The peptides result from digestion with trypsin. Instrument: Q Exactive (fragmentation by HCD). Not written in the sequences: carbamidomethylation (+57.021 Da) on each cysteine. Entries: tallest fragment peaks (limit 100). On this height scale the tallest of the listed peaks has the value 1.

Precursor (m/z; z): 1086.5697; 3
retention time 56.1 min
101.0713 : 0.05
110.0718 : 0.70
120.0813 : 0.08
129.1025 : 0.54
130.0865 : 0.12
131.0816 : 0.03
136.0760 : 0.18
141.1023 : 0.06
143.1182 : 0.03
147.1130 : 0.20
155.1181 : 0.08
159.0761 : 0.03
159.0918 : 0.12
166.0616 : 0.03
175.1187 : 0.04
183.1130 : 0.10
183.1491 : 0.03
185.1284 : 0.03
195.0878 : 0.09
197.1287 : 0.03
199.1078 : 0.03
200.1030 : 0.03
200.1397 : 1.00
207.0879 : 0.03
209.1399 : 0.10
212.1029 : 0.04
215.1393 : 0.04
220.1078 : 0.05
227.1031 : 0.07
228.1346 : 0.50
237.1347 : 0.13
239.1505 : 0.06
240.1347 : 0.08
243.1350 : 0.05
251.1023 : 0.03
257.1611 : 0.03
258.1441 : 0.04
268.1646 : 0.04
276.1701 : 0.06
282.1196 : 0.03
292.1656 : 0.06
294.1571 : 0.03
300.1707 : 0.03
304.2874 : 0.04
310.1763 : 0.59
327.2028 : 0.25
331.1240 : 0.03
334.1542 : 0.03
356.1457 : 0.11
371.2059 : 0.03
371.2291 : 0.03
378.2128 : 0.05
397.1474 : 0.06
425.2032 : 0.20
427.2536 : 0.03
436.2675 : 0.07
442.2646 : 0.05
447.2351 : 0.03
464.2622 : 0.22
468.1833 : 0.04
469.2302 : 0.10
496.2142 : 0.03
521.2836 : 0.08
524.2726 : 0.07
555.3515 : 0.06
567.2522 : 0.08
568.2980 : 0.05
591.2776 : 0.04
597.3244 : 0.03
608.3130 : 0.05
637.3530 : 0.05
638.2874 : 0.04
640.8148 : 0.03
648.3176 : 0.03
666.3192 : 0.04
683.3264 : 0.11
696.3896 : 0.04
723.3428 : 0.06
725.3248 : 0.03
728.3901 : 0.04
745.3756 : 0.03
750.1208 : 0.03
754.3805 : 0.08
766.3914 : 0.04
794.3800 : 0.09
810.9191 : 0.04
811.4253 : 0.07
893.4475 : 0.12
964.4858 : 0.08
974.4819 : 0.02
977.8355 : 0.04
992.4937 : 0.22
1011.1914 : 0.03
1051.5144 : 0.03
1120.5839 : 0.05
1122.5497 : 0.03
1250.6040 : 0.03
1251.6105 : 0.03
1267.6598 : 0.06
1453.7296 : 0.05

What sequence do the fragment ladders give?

The precursor ion at m/z 1086.5697 carries charge 3+, so its neutral mass is 3256.687 Da.

y series, C-terminal residue first, counted from water plus a proton (19.018):
y1 147.1130: +128.0952 = K
y2 310.1763: +163.0633 = Y
y3 425.2032: +115.0269 = D
y4 524.2726: +99.0694 = V
y5 637.3530: +113.0804 = L/I
y6 766.3914: +129.0384 = E
y8 992.4937: +226.1023 = maybe E + P; order not shown
y9 1120.5839: +128.0902 = K
y10 1267.6598: +147.0759 = F
y11 1453.7296: +186.0698 = W
The gap from the last y ion to the whole peptide (MH+) is 1803.96, which corresponds to residues not identified by this step

b series | from N-terminus | start H+ (1.007):
b2 228.1346: +227.1273 = maybe A + R, or L/I + N, or Q + V; order not shown
b3 327.2028: +99.0682 = V
b4 464.2622: +137.0594 = H
b5 521.2836: +57.0214 = G
b6 608.3130: +87.0294 = S
b7 723.3428: +115.0298 = D
b8 794.3800: +71.0372 = A
b9 893.4475: +99.0675 = V
b10 964.4858: +71.0383 = A
b11 1051.5144: +87.0286 = S
b12 1122.5497: +71.0353 = A
b13 1250.6040: +128.0543 = Q

Joining the ladders at b 1250.6040 and y 1453.7296: 554.37 = residues not identified by this step

So far the sequence reads [227.1273 Da]VHGSDAVASAQ[554.37 Da]WFK[226.1023 Da]ELVDYK, with masses in place of the unread parts. Read L as L or I.

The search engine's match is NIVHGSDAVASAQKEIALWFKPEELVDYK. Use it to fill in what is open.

227.1273: NI, 227.127 by calculation
554.37: KEIAL, 554.343 by calculation
226.1023: PE, 226.095 by calculation
Its calculated mass is 3256.677 Da, and the precursor gives 3256.687.

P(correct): 99%
Ion assignments:
- Q immonium, 101.0713
- H immonium, 110.0718
- F immonium, 120.0813
- y1-18, 129.1025
- y1-17, 130.0865
- internal AS-28, 131.0816
- Y immonium, 136.0760
- y1, 147.1130
- internal AS, 159.0761
- W immonium, 159.0918
- internal IA, 185.1284
- internal HG, 195.0878
- internal PE-28, 199.1078
- internal AQ, 200.1030
- a2, 200.1397
- internal VH-28, 209.1399
- internal EI-28, 215.1393
- internal PE, 227.1031
- b2, 228.1346
- internal VH, 237.1347
- internal KE-18, 240.1347
- internal EI, 243.1350
- internal QK, 257.1611
- internal KE, 258.1441
- internal FK, 276.1701
- internal HGS, 282.1196
- y2-18, 292.1656
- internal VHG, 294.1571
- internal LW, 300.1707
- y2, 310.1763
- b3, 327.2028
- internal GSDA, 331.1240
- internal WF, 334.1542
- internal PEE, 356.1457
- internal ALW, 371.2059
- internal KEI, 371.2291
- internal HGSD, 397.1474
- y3, 425.2032
- internal EIAL, 427.2536
- a4, 436.2675
- internal KEIA, 442.2646
- b4, 464.2622
- internal PEEL, 469.2302
- b5, 521.2836
- y4, 524.2726
- internal PEELV, 568.2980
- b6, 608.3130
- y5, 637.3530
- internal PEELVD, 683.3264
- b7, 723.3428
- b15-18(2+), 745.3756
- b15(2+), 754.3805
- y6, 766.3914
- b8, 794.3800
- b16(2+), 810.9191
- b16(2+) isotope, 811.4253
- b9, 893.4475
- b10, 964.4858
- y8-18, 974.4819
- y26(3+), 977.8355
- y8, 992.4937
- b11, 1051.5144
- y9, 1120.5839
- b12, 1122.5497
- b13, 1250.6040
- b13 isotope, 1251.6105
- y10, 1267.6598
- y11, 1453.7296